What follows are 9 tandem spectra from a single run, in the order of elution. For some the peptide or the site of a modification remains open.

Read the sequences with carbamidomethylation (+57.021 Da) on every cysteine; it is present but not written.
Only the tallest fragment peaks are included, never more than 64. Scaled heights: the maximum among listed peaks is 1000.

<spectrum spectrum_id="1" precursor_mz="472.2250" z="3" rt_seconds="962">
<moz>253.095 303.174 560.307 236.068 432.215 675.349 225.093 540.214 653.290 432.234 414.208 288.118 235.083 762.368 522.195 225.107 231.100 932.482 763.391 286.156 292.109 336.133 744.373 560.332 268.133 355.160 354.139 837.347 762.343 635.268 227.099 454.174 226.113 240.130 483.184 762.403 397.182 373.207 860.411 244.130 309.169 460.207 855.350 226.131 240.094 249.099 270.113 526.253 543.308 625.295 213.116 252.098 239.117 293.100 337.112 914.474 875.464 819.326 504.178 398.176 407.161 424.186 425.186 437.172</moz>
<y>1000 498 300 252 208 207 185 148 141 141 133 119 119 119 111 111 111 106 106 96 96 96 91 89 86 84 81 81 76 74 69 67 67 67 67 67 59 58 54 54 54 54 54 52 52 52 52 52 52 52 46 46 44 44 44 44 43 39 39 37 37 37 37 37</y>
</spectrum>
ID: DHTEGLSDKEQR
Estimated probability: 0.99
Identified fragments: {"303.174": "y2 +QR", "432.215": "y3 +E", "560.307": "y4 +K", "675.349": "y5 +D", "762.368": "y6 +S", "875.464": "y7 +L", "932.482": "y8 +G", "253.095": "b2 +DH", "354.139": "b3 +T", "483.184": "b4 +E", "540.214": "b5 +G", "653.290": "b6 +L", "855.350": "b8 +SD", "286.156": "y2-NH3", "414.208": "y3-H2O", "744.373": "y6-H2O", "914.474": "y8-H2O", "235.083": "b2-H2O", "336.133": "b3-H2O", "522.195": "b5-H2O", "635.268": "b6-H2O", "837.347": "b8-H2O", "625.295": "a6", "231.100": "internal TE", "244.130": "internal DK", "288.118": "internal TEG", "460.207": "internal SDKE"}

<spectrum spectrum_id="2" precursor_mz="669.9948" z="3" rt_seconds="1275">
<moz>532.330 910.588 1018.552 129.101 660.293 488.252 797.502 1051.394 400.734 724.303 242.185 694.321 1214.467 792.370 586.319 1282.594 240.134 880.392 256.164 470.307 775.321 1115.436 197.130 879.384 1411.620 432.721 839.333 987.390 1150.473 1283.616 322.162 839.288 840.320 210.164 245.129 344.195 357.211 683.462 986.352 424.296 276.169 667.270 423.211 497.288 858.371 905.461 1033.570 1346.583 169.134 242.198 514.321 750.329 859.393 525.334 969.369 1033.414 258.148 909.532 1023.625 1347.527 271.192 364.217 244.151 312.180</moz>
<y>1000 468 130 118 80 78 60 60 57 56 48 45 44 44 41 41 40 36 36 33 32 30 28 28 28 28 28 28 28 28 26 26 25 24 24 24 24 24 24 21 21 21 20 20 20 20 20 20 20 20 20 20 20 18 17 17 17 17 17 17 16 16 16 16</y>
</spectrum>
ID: IKVEKPVVEM[Oxidation]DGDEM[Oxidation]TR
Estimated probability: 0.90
Identified fragments: {"276.169": "y2 +TR", "667.270": "y5 +DEM[Oxidation]", "724.303": "y6 +G", "839.333": "y7 +D", "986.352": "y8 +M[Oxidation]", "1214.467": "y10 +VE", "242.185": "b2 +IK", "660.293": "y6-CH4SO", "775.321": "y7-CH4SO", "1051.394": "y9-CH4SO", "1150.473": "y10-CH4SO", "1346.583": "y12-CH4SO"}

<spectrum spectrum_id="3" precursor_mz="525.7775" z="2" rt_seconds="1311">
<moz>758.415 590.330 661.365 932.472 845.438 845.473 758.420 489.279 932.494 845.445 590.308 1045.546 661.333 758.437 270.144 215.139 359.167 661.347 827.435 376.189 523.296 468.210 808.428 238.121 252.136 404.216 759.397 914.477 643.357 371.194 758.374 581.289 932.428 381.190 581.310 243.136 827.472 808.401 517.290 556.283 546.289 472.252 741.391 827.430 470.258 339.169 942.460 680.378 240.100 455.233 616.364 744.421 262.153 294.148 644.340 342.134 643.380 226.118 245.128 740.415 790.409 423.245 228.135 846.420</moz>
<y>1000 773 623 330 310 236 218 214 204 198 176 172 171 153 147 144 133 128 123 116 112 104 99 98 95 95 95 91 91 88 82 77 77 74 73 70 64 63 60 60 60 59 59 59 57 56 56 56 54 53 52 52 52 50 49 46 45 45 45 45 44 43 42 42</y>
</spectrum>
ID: LEQVLSSM[Oxidation]K
Estimated probability: 0.90
Identified fragments: {"294.148": "y2 +M[Oxidation]K", "468.210": "y4 +SS", "581.289": "y5 +L", "680.378": "y6 +V", "808.428": "y7 +Q", "243.136": "b2 +LE", "371.194": "b3 +Q", "470.258": "b4 +V", "404.216": "y4-CH4SO", "616.364": "y6-CH4SO", "744.421": "y7-CH4SO", "790.409": "y7-H2O", "215.139": "a2"}

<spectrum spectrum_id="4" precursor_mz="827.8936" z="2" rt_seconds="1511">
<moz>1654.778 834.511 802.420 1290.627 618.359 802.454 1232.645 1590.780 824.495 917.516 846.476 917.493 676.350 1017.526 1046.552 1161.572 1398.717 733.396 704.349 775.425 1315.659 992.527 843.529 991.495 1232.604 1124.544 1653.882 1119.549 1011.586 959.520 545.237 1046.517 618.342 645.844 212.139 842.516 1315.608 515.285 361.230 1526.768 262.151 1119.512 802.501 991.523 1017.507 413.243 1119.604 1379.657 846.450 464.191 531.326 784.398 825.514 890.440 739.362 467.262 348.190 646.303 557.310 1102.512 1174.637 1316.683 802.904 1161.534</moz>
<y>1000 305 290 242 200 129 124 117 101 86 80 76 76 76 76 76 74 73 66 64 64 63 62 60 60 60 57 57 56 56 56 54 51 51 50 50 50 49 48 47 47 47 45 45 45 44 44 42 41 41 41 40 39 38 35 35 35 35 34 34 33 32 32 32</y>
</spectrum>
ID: KM[Oxidation]M[Oxidation]ADEALDSGLVSR
Estimated probability: 0.90
Identified fragments: {"262.151": "y2 +SR", "531.326": "y5 +GLV", "618.359": "y6 +S", "733.396": "y7 +D", "846.476": "y8 +L", "917.516": "y9 +A", "1046.552": "y10 +E", "1161.572": "y11 +D", "1232.604": "y12 +A", "1379.657": "y13 +M[Oxidation]", "1315.659": "y13-CH4SO", "212.139": "b2-CH4SO", "545.237": "b5-CH4SO", "1654.778": "prec"}

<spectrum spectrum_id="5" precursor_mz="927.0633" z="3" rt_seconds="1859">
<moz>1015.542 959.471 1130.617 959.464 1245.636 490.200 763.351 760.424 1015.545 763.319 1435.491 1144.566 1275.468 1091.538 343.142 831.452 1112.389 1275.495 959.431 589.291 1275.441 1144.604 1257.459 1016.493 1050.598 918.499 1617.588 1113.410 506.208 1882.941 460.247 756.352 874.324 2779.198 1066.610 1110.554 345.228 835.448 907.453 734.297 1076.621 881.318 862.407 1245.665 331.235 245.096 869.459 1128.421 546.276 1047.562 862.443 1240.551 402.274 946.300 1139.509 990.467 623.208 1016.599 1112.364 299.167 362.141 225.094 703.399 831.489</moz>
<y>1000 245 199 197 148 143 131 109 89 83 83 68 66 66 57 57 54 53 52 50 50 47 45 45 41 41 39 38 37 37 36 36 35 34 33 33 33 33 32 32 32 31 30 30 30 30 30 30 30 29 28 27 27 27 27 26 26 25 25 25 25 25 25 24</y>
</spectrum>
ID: MTEQPM[Oxidation]M[Oxidation]CAYCVTEPSAGSDVAAIK
Estimated probability: 0.98
Identified fragments: {"331.235": "y3 +AIK", "402.274": "y4 +A", "703.399": "y7 +SDV", "760.424": "y8 +G", "831.452": "y9 +A", "918.499": "y10 +S", "1015.542": "y11 +P", "1144.566": "y12 +E", "1245.636": "y13 +T", "362.141": "b3 +MTE", "490.200": "b4 +Q", "734.297": "b6 +PM[Oxidation]", "881.318": "b7 +M[Oxidation]", "1112.389": "b9 +CA", "1275.441": "b10 +Y", "1435.491": "b11 +C", "1257.459": "b10-H2O", "1617.588": "b13-H2O", "2779.198": "prec", "245.096": "internal PM[Oxidation]"}

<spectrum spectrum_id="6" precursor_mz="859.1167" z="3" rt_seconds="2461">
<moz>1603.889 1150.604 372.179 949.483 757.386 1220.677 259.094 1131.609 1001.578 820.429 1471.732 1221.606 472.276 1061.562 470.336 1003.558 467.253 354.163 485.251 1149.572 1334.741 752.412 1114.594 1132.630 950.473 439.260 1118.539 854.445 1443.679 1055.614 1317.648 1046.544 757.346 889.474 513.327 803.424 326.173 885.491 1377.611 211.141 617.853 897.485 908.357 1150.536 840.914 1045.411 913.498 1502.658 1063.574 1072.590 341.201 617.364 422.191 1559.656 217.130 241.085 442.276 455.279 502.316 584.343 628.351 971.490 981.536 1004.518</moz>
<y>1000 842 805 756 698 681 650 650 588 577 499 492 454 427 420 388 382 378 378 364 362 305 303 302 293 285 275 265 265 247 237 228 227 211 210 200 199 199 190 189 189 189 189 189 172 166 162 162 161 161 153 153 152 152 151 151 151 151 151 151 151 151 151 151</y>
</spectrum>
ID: unassigned

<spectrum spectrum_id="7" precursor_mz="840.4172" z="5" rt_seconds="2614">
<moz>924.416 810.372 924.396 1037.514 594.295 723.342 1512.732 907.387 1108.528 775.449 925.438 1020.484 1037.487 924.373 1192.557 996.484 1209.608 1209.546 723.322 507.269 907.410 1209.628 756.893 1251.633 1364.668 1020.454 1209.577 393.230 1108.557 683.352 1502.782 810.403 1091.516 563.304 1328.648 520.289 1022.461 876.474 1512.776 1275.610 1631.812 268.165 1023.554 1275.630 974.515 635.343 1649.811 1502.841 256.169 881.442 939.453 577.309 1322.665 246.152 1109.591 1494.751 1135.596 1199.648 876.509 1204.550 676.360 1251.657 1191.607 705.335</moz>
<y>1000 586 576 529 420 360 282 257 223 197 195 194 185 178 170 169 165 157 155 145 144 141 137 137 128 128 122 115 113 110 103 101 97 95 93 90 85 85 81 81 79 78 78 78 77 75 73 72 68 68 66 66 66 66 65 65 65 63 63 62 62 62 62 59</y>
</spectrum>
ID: AALPSHVVTM[Oxidation]LDNFPTNLHPM[Oxidation]SQLSAAITALNSESNFAR
Estimated probability: 0.90
Identified fragments: {"246.152": "y2 +AR", "393.230": "y3 +F", "507.269": "y4 +N", "594.295": "y5 +S", "723.342": "y6 +E", "810.372": "y7 +S", "924.416": "y8 +N", "1037.514": "y9 +L", "1108.528": "y10 +A", "1209.577": "y11 +T", "1322.665": "y12 +I", "256.169": "b3 +AAL", "577.309": "b6 +PSH", "775.449": "b8 +VV", "876.509": "b9 +T", "1251.633": "b12 +M[Oxidation]LD", "683.352": "b13++ +N", "1512.732": "b14 +F", "756.893": "b14++", "705.335": "y6-H2O", "907.387": "y8-NH3", "1020.484": "y9-NH3", "1091.516": "y10-NH3", "1192.557": "y11-NH3", "1494.751": "b14-H2O", "520.289": "internal PSHVV"}

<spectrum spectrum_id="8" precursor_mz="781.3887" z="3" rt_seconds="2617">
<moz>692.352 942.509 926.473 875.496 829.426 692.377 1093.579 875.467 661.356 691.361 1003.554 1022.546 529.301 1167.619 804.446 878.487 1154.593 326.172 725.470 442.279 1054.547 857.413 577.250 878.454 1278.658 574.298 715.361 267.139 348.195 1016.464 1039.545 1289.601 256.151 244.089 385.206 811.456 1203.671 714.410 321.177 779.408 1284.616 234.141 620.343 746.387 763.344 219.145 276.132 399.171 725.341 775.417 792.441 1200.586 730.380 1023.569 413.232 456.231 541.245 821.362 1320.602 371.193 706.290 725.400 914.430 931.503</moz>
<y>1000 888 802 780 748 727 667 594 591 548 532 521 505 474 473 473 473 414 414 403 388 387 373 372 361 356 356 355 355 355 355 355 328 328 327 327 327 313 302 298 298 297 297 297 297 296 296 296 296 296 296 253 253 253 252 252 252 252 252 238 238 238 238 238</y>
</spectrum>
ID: VFQDKDAM[Oxidation]LNAAFALAADISSK
Estimated probability: 0.90
Identified fragments: {"234.141": "y2 +SK", "321.177": "y3 +S", "691.361": "y7", "804.446": "y8 +L", "875.496": "y9 +A", "1022.546": "y10 +F", "1093.579": "y11 +A", "1278.658": "y13 +NA", "1320.602": "b12", "574.298": "y12-NH3++", "725.341": "b13-H2O++", "219.145": "a2", "371.193": "internal LAAD"}

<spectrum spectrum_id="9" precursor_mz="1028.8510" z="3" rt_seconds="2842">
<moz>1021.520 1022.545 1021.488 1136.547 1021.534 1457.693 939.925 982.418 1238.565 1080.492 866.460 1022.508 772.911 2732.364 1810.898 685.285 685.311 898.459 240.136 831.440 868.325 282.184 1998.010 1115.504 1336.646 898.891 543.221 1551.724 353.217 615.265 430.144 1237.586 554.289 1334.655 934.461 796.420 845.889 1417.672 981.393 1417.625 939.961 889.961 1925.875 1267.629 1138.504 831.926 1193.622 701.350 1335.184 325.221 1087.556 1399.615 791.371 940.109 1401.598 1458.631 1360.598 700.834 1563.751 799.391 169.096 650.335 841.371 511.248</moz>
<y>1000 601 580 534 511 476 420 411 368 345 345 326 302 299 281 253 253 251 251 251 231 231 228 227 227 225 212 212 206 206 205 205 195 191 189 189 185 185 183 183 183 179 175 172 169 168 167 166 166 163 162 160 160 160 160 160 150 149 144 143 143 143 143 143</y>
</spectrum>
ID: APALGGSFSGLEPM[Oxidation]GLLWAMEPERPLWR
Estimated probability: 0.40
Lower-ranked matches: APALGGSFSGLEPMGLLWAM[Oxidation]EPERPLWR (0.20)
Identified fragments for the first candidate: {"1998.010": "y16", "2732.364": "y24", "169.096": "b2 +AP", "240.136": "b3 +A", "353.217": "b4 +L", "554.289": "b7 +GGS", "701.350": "b8 +F", "1087.556": "b12", "1267.629": "y10-NH3", "325.221": "a4"}

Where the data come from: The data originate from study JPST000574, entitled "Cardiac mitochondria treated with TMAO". The sample was obtained from Mus musculus. The study asks whether trimethylamine N-oxide (TMAO), elevated when brown adipose tissue fails in heart failure, impairs cardiac mitochondria. Cardiac mitochondrial fractions from wild-type mice infused with TMAO or PBS were separated by SDS-PAGE; each lane was cut into 7 gel sections and each section digested and injected in duplicate. The peptides come from proteins digested with trypsin. Instrument used: TripleTOF 5600.